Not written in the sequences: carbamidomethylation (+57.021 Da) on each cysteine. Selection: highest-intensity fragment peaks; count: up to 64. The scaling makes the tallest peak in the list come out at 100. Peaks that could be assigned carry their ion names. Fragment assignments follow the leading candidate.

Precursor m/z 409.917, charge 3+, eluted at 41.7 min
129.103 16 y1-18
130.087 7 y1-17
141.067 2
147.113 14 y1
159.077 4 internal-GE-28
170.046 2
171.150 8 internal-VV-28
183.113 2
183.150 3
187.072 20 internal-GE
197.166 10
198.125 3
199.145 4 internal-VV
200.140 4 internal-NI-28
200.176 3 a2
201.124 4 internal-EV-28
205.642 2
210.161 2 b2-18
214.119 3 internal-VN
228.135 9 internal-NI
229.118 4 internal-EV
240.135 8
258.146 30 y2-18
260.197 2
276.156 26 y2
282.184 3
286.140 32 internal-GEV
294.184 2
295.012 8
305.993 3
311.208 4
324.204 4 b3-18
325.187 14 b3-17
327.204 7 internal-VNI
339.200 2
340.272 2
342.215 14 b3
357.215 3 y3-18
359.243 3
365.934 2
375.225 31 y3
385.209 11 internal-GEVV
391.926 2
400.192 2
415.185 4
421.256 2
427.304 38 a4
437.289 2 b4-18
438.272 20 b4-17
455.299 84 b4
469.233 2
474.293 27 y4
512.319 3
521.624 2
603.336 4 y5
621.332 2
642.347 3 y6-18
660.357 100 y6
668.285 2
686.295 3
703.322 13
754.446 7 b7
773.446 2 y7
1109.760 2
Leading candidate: KVNILGEVVEK - confident
Molecular formula: C55H98N14O17; Theoretical neutral mass: 1226.7234 Da; Share of listed intensity explained: 84%; Species: Homo sapiens; Order not shown by the fragments: K1-N3

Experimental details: Source species: Homo sapiens. Fragmentation was carried out by HCD.